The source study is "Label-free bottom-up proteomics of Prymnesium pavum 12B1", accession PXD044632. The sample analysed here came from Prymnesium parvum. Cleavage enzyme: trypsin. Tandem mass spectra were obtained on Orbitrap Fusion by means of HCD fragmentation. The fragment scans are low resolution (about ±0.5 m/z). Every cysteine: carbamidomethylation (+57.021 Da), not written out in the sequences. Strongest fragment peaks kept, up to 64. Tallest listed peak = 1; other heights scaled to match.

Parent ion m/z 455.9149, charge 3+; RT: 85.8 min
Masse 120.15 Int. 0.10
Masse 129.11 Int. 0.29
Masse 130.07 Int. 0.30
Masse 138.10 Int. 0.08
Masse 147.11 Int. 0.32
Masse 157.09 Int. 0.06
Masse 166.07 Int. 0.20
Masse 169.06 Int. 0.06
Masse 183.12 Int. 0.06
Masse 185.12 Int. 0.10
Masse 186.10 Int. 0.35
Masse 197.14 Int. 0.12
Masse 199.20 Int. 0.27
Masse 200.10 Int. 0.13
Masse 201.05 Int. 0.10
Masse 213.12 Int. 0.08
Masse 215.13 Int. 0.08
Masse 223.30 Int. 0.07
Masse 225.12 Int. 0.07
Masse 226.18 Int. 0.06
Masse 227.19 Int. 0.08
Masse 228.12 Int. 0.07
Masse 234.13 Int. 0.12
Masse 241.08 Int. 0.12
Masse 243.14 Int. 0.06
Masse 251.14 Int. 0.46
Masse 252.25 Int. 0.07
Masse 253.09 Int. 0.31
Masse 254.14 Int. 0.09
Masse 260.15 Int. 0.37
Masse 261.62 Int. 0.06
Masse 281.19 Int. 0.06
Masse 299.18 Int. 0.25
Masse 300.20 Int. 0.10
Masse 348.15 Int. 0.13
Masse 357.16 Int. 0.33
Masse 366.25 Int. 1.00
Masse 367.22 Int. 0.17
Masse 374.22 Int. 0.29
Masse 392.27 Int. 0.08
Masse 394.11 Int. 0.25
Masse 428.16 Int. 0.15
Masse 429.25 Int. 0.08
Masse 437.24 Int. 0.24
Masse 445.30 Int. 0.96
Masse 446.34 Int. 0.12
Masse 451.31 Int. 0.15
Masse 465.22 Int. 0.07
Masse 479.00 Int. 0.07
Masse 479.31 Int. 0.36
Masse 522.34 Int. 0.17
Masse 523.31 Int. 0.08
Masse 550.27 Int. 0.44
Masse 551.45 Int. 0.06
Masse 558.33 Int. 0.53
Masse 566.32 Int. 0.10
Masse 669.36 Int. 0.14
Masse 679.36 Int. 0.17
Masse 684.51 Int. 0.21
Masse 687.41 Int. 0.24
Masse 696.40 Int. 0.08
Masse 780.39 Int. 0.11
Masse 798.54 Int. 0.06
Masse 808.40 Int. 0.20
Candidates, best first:
- IHDLAEELANLK (99%)
PTMs: none; Chemical formula: C60H100N16O20; Calculated mass: 1364.7300 Da; Mass error: -5.2 ppm; Cleavages seen: 10 of 11; From protein: V-type proton ATPase subunit a (AB1Y20_021583, A0AB34JLY0); Neutral mass: 1364.723 Da; Order taken from the database: I1-H2
Fragment annotation: y1-H2O at 129.11 | y1 at 147.11 | y2-NH3 at 243.14 | b2 at 251.14 | y2 at 260.15 | b3-H2O at 348.15 | b3 at 366.25 | b3 13C at 367.22 | y3 at 374.22 | y4 at 445.30 | y4 13C at 446.34 | a4 at 451.31 | b4 at 479.31 | a5 at 522.34 | b5 at 550.27 | b5 13C at 551.45 | y5 at 558.33 | y6-H2O at 669.36 | b6 at 679.36 | y6 at 687.41 | y7-H2O at 798.54 | b7 at 808.40